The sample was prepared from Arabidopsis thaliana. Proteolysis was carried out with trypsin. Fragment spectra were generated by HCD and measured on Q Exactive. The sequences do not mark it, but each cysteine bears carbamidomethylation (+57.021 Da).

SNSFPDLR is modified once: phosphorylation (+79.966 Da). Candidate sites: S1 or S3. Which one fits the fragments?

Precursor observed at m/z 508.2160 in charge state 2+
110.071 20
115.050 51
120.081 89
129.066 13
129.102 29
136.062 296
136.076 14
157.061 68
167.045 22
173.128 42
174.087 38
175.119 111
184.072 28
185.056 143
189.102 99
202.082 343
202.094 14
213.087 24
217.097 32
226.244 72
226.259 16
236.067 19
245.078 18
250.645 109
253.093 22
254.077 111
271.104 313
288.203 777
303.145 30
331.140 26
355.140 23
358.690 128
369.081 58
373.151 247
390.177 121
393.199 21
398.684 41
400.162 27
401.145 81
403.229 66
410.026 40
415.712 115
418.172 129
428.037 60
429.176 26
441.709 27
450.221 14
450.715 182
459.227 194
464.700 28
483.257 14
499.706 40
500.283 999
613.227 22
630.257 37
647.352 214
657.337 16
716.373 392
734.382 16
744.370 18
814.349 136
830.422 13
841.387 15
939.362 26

S3, not S1, is consistent with b2 at 202.082, y7^2+ at 464.700 and y6 at 814.349. Modification site S3, peptide SNS[+79.9663]FPDLR.

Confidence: confident, 99%
Peak labels:
y1 +R: 175.119
y2 +L: 288.203
y3 +D: 403.229
y4 +P: 500.283
y4^2+: 250.645
y5 +F: 647.352
y6 +S[+79.9663]: 814.349
y7^2+ +N: 464.700
b2 +SN: 202.082
b3 +S[+79.9663]: 369.081
y4-17: 483.257
y6-98: 716.373
y6-98^2+: 358.690
y7-98: 830.422
y7-98^2+: 415.712
b2-18: 184.072
b2-17: 185.056
b3-98: 271.104
b4-98: 418.172
b6-98: 630.257
a2: 174.087
precursor-98^2+: 459.227
precursor-17^2+: 499.706
internal-PD: 213.087
imm F: 120.081